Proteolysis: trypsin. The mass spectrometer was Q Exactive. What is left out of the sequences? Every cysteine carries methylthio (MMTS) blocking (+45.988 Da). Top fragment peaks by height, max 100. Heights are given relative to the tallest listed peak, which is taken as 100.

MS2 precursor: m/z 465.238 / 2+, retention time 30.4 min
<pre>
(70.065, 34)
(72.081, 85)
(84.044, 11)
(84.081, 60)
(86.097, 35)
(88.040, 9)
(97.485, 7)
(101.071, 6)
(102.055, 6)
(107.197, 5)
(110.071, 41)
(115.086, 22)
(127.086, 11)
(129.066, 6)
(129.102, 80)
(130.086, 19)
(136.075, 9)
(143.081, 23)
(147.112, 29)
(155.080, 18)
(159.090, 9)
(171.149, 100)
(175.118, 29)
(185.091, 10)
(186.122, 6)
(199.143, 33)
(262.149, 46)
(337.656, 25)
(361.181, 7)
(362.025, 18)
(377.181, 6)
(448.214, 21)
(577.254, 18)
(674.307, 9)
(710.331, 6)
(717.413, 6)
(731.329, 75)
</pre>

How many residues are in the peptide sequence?
9 amino acid residues.

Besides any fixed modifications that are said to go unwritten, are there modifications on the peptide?
No, none to report.

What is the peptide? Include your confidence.
VVGPEADSR
P(correct): 99%
Other candidates: n/a

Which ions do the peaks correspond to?
70.065 is Imm-P, 72.081 is Imm-V, 84.044 is Imm-E-H2O, 88.040 is Imm-D, 102.055 is Imm-E, 127.086 is int. GP-CO, 155.080 is int. GP, 171.149 is a2+, 175.118 is y1+, 199.143 is b2+, 262.149 is y2+, 337.656 is y6++, 448.214 is y4+, 577.254 is y5+, 674.307 is y6+, 731.329 is y7+

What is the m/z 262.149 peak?
The peak at m/z 262.149 is the ion y2+, which here means the last 2 residues (SR), charge 1+.

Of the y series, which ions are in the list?
y1, y2, y4, y5, y6 and y7.

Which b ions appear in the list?
b2.

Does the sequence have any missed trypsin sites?
Missed sites: 0.